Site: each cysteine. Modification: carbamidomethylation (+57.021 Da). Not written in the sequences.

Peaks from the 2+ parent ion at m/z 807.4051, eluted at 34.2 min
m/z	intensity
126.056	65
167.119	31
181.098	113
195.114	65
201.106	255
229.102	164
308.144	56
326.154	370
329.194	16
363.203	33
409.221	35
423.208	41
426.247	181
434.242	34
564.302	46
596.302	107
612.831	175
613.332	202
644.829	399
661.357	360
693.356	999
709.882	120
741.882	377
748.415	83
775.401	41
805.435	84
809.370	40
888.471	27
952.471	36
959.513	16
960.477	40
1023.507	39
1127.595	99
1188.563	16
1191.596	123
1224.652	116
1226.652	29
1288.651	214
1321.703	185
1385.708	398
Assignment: MPPPPAAM[+15.9949]GPPGAPPGR [firm]
PTMs: oxidation on M8 | Molecular formula: C71H112N20O19S2 | Calculated mass: 1612.7854 Da | Error: +6.3 ppm | Share of listed intensity explained: 96% | Bonds covered: 10 of 16 | Protein's organism: Homo sapiens | Residues whose order the peaks leave open: P5-A6, P10-A13, P15-R17
Fragment annotation: y15++ (693.356) | y14++ (644.829) | y15 (1385.708) | y16++ (741.882) | b3 (326.154) | y15-CH4SO++ (661.357) | a2 (201.106) | y14 (1288.651) | y14-CH4SO++ iso1 (613.332) | y15-CH4SO (1321.703) | y4 (426.247) | y14-CH4SO++ (612.831) | b2 (229.102) | y13 (1191.596) | y16-CH4SO++ (709.882) | y14-CH4SO (1224.652) | y13++ (596.302) | y13-CH4SO (1127.595) | y9 (805.435) | y8 (748.415) | int. PP (195.114) | b3-H2O (308.144) | y13-CH4SO++ (564.302) | b4 (423.208) | p-CH4SO++ (775.401) | b8 (809.370) | y11 (1023.507) | y10 (952.471) | y4-NH3 (409.221) | int. PPPAA (434.242) | int. PPPA (363.203) | int. PP-CO (167.119) | y10-CH4SO (888.471) | y3 (329.194) | b13 (1188.563) | y11-CH4SO (959.513)

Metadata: Material from Homo sapiens was analysed. Fragmentation used: HCD.